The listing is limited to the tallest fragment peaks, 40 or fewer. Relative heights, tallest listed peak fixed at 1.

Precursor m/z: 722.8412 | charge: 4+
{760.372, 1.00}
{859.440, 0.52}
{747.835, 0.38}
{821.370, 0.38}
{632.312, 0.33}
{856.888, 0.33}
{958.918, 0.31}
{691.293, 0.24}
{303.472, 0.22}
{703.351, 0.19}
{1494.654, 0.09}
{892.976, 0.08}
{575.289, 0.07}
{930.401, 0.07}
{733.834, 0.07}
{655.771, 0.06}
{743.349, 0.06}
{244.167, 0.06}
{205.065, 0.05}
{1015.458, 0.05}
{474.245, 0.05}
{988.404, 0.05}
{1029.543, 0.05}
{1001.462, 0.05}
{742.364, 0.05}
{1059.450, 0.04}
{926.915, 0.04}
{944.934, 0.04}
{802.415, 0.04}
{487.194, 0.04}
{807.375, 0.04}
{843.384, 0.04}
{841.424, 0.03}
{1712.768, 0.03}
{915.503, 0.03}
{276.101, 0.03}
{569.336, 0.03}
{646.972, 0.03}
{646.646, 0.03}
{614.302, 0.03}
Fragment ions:
ion	m/z
y4	474.245
y5 +T	575.289
y6 +G	632.312
y7 +A	703.351
y8 +G	760.372
y9 +V	859.440
y11 +GL	1029.543
b4	487.194
b9	988.404
b10 +A	1059.450
b12++ +HN	655.771
b13++ +A	691.293
b14 +I	1494.654
b14++	747.835
b15++ +F	821.370
b16 +A	1712.768
b16++	856.888
b17++ +M[Oxidation]	930.401
b18++ +G	958.918
b19++ +L	1015.458
y6-H2O	614.302
y8-H2O	742.364
y8-NH3	743.349
y9-H2O	841.424
int(M[Oxidation]G)	205.065
int(AM[Oxidation]G)	276.101
Proposed peptide: FSHDSDAEVAHNAIFAM[Oxidation]GLVGAGTNNAR
Match confidence: 99%
Modified residues: oxidation on M17
Molecular formula: C122H186N38O42S
Calculated mass: 2887.3308 Da
Mass error: +1.7 ppm
Explained intensity: 85%
Backbone bonds with an ion: 16 of 27
Species: Drosophila melanogaster
Neutral mass: 2887.336 Da

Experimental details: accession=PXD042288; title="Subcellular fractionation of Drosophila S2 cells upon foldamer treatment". Species of origin: Drosophila melanogaster. The sample: material: cultured cells; medium: Schneider's Drosophila medium; time: 48 h. enzyme=trypsin. The spectra come from Q Exactive HF, and fragmentation was by HCD.